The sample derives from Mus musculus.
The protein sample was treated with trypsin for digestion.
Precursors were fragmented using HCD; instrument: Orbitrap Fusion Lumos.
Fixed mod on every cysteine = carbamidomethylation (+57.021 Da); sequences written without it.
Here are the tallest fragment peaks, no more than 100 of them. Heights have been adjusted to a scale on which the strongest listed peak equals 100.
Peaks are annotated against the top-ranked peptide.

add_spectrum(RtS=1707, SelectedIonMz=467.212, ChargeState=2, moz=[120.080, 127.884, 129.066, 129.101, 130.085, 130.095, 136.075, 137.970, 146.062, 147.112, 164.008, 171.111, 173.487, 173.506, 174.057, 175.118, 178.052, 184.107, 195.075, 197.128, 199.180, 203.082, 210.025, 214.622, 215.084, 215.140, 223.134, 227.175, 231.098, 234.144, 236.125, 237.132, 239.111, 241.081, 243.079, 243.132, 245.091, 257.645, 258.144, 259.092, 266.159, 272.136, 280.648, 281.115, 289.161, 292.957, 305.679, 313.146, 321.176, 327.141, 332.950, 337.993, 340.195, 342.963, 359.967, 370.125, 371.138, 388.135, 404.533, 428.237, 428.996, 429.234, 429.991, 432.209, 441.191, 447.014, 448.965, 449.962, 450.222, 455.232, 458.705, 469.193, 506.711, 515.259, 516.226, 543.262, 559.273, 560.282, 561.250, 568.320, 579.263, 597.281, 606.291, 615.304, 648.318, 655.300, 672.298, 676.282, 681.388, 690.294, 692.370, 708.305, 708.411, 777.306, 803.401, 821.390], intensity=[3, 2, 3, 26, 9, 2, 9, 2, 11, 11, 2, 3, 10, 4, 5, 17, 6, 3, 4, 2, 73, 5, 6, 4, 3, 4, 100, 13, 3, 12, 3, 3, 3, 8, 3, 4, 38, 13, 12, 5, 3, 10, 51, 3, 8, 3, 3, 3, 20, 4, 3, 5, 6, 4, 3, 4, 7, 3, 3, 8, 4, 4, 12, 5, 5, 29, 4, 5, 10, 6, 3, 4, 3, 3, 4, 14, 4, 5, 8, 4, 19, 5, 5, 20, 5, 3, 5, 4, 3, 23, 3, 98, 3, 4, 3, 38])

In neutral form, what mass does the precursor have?
The calculation (m/z − 1.00728) × 2 returns 932.409 Da.

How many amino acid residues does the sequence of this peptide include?
8 residues.

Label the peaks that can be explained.
* 147.11 = y1
* 234.14 = y2
* 450.22 = y4
* 579.26 = y5
* 708.31 = y6
* 129.10 = y1-H2O
* 130.09 = y1-NH3
* 432.21 = y4-H2O
* 561.25 = y5-H2O
* 690.29 = y6-H2O
* 458.71 = p-NH3^2+

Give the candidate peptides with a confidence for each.
#1 QPEESESK, 0.98

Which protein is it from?
Protein SON (Son, Q9QX47), residues 132 to 139.